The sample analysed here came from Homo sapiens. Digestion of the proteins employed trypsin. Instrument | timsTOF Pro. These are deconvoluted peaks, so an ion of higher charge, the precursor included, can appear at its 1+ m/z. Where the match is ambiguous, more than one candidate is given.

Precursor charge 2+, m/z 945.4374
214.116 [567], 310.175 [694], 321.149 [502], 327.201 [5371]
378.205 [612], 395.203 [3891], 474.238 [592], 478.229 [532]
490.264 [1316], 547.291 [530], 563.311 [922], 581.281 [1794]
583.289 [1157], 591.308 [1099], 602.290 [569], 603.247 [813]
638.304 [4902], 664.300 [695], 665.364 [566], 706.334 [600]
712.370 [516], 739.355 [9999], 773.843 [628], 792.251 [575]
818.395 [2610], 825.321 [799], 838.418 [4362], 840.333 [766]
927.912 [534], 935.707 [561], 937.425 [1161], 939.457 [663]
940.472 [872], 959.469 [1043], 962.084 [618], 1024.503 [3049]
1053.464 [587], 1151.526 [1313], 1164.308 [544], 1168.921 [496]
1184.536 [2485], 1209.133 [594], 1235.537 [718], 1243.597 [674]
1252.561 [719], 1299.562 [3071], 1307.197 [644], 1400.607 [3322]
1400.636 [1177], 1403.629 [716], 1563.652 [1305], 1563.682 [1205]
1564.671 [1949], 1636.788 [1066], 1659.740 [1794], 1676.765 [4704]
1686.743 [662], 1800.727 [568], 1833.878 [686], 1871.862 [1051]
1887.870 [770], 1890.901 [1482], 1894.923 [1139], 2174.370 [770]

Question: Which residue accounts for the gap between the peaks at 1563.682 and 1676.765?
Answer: The spacing comes out at 113.083. That corresponds to leucine or isoleucine (L/I), residue mass 113.084.

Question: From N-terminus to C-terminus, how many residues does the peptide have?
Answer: The peptide is 15 residues long.

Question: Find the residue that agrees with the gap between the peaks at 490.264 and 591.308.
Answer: The gap equals 101.044 and corresponds to threonine (T), which has a residue mass of 101.048.

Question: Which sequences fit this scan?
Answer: NVIYTDC(cam)WVTGWGYR (0.99)

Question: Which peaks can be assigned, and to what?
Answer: 395.203 y3, 581.281 y4, 638.304 y5, 739.355 y6, 838.418 y7, 1024.503 y8, 1184.536 y9, 1299.562 y10, 1400.607 y11, 1563.682 y12, 1676.765 y13, 214.116 b2, 327.201 b3, 490.264 b4, 591.308 b5, 706.334 b6, 1151.526 b9, 1252.561 b10, 321.149 y2-NH3, 1659.740 y13-NH3, 310.175 b3-NH3, 1235.537 b10-NH3

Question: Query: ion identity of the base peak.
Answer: m/z 739.355 is identified as y6, representing the last 6 residues (TGWGYR), charge 1+.

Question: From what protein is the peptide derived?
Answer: Coagulation factor XI (F11, P03951), residues 508 to 522.

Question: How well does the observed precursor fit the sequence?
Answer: Calculated m/z: 945.4356; error: +1.9 ppm.

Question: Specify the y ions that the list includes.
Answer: y3, y4, y5, y6, y7, y8, y9, y10, y11, y12 and y13.